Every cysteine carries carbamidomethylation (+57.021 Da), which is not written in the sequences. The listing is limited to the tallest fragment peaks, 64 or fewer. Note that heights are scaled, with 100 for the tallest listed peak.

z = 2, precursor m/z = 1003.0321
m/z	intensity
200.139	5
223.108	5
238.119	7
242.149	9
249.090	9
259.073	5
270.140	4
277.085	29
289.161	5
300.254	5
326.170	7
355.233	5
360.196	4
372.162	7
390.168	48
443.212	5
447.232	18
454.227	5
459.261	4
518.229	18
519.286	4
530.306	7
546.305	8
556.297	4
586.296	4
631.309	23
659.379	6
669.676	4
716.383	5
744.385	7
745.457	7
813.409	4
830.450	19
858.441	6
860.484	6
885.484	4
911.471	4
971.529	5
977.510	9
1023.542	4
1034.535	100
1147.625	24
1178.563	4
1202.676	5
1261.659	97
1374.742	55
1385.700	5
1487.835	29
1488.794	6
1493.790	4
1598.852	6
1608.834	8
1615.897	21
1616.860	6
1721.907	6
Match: M(ox)EIQLINIGFGNIVSANR (99%)
Calculated mass: 2004.0462 Da | Share of listed intensity explained: 82% | Protein match: Putative regulatory protein SYNPCC7002_A1845 (SYNPCC7002_A1845, B1XQ51) | Order taken from the database: M1-E2, G11-N12, N17-R18
Marked peaks:
200.139	5	n/a
223.108	5	n/a
238.119	7	n/a
242.149	9	internal-IQ
249.090	9	a2+
259.073	5	b2-H2O+
270.140	4	n/a
277.085	29	b2+
289.161	5	y2+
300.254	5	n/a
326.170	7	b3-CH4SO+
355.233	5	internal-IQL
360.196	4	y3+
372.162	7	b3-H2O+
390.168	48	b3+
443.212	5	n/a
447.232	18	y4+
454.227	5	b4-CH4SO+
459.261	4	n/a
518.229	18	b4+
519.286	4	n/a
530.306	7	n/a
546.305	8	y5+
556.297	4	n/a
586.296	4	n/a
631.309	23	b5+
659.379	6	y6+
669.676	4	n/a
716.383	5	n/a
744.385	7	b6+
745.457	7	n/a
813.409	4	y8-NH3+
830.450	19	y8+
858.441	6	b7+
860.484	6	n/a
885.484	4	n/a
911.471	4	n/a
971.529	5	b8+
977.510	9	y9+
1023.542	4	n/a
1034.535	100	y10+
1147.625	24	y11+
1178.563	4	n/a
1202.676	5	n/a
1261.659	97	y12+
1374.742	55	y13+
1385.700	5	n/a
1487.835	29	y14+
1488.794	6	n/a
1493.790	4	n/a
1598.852	6	y15-NH3+
1608.834	8	n/a
1615.897	21	y15+
1616.860	6	n/a
1721.907	6	n/a

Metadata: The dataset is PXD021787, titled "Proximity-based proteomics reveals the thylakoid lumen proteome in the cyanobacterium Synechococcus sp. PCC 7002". Species listed for the study: Synechococcus sp. and Picosynechococcus sp. PCC 7002. The proteins underwent trypsin digestion. The mass spectrometer was Q Exactive HF-X. Peaks come from MaxQuant's processed lists, in which most multiply charged fragments are given as 1+.